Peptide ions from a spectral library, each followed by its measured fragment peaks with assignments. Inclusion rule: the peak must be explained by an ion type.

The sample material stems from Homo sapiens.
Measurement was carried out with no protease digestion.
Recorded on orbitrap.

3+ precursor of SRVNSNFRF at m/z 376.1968
[120.081,100] [imm(F)]
[469.257,92] [y3]
[457.252,67] [b4]
[322.188,47] [y2]
[227.114,47] [b2-NH3]
[244.141,44] [b2]
[583.300,37] [y4]
[87.056,33] [imm(N)]
[566.273,30] [y4-NH3]
[166.087,29] [y1]
[343.209,20] [b3]
[526.273,19] [b5-H2O]
[544.285,18] [b5]
[653.306,14] [y5-NH3]
[516.290,10] [a5]
[315.214,10] [a3]
[305.161,9] [y2-NH3]
[670.331,8] [y5]
[112.087,7] [imm(R-NH3)]
[429.258,7] [a4]
Conf.: confident, 99%

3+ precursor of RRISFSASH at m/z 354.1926
[1060.562,100] [precursor]
[110.072,59] [imm(H)]
[877.500,55] [a8]
[156.077,46] [y1]
[905.495,39] [b8]
[790.468,35] [a7]
[86.097,31] [imm(L/I)]
[887.483,22] [b8-H2O]
[818.462,20] [b7]
[120.081,15] [imm(F)]
[747.426,11] [b6]
[243.109,6] [y2]
[719.431,5] [a6]
[496.300,5] [b4-NH3]
[225.098,4] [y2-H2O]
[401.178,4] [y4]
[365.211,3] [b6-H2O++]
[801.437,3] [b7-NH3]
[157.108,2] [b2++]
[314.145,2] [y3]
[148.595,2] [b2-NH3++]
Conf.: confident, 99%

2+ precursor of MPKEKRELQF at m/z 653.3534
[1305.703,100] [precursor]
[1174.654,41] [y9]
[1077.605,25] [y8]
[1140.619,15] [b9]
[949.510,9] [y7]
[820.467,6] [y6]
[104.053,4] [imm(M)]
[1012.559,3] [b8]
[692.371,2] [y5]
[101.071,2] [imm(Q)]
[120.081,2] [imm(F)]
[201.106,2] [a2]
[562.303,2] [b9-NH3++]
[102.055,2] [imm(E)]
[276.135,1] [y2-H2O]
[530.793,1] [y8-NH3++]
[579.324,1] [y9-NH3++]
[277.118,1] [y2-NH3]
[486.242,1] [b4]
[357.196,1] [b3]
[229.100,1] [b2]
Conf.: confident, 99%